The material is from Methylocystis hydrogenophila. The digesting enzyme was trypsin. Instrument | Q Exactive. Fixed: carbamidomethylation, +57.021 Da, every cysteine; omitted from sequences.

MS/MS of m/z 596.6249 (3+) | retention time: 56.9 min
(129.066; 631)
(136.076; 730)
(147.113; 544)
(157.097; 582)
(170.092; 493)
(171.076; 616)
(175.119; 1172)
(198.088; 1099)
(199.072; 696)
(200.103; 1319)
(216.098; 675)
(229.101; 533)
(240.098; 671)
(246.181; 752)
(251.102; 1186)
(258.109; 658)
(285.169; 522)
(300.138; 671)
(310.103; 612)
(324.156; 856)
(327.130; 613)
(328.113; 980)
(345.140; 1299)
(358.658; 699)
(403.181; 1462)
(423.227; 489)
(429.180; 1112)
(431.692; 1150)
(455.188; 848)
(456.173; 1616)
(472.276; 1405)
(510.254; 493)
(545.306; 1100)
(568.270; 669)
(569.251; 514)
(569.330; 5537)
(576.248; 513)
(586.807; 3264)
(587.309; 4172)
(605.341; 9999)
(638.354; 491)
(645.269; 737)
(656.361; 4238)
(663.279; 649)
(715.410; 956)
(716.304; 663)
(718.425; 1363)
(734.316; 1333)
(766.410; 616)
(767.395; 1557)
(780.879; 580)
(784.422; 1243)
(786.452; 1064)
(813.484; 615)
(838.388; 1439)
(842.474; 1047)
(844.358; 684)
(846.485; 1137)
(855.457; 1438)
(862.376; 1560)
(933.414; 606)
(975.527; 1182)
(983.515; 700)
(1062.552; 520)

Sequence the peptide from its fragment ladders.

The neutral mass is 1786.853 Da for the 3+ precursor at m/z 596.6249.

Reading from the C-terminal end, the y series starts at water plus a proton (19.018):
y1 147.113: +128.095 = K
y2 246.181: +99.068 = V
y4 472.276: +226.095 = a gap, perhaps E + P
y5 569.330: +97.054 = P
y6 656.361: +87.031 = S
y7 784.422: +128.061 = Q
y8 855.457: +71.035 = A
y 983.515: +128.058 = a gap, perhaps Q, or A + G
What remains between the final y ion and the whole peptide (MH+)? 804.35 = an unresolved gap

b-ion ladder, read starting at the N-terminus, from a single proton (1.007):
b2 229.101: +228.094 = a gap, perhaps D + L/I, or E + V, or M + P, or N + N
b3 300.138: +71.037 = A
b4 429.180: +129.042 = E
b5 576.248: +147.068 = F
b6 663.279: +87.031 = S
b7 734.316: +71.037 = A
b 862.376: +128.060 = a gap, perhaps Q, or A + G
b 933.414: +71.038 = A

Given the precursor mass, the b ion at 734.316 and the y ion at 983.515 break bonds that are 71.04 apart: A
Given the precursor mass, the b ion at 862.376 and the y ion at 983.515 break bonds that are 57.02 apart: G

Sequence with mass gaps: <228.094>AEFSAAGAAQSP<226.095>VK.

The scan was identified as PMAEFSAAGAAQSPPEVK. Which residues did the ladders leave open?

Gap 228.094 -> PM (228.093)
Gap 226.095 -> PE (226.095)
Peptide mass: 1786.856 Da (calculated).

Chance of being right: 0.99
Ions assigned: y1 at 147.113; y2 at 246.181; y4 at 472.276; y5 at 569.330; y5 2+ at 285.169; y6 at 656.361; y7 at 784.422; y8 at 855.457; y10 at 983.515; b2 at 229.101; b3 at 300.138; b4 at 429.180; b5 at 576.248; b6 at 663.279; b7 at 734.316; b9 at 862.376; b10 at 933.414; y6-H2O at 638.354; y7-H2O at 766.410; y7-NH3 at 767.395; b6-H2O at 645.269; b7-H2O at 716.304; b9-H2O at 844.358; internal AAG at 200.103; internal PPE at 324.156; internal PPEV at 423.227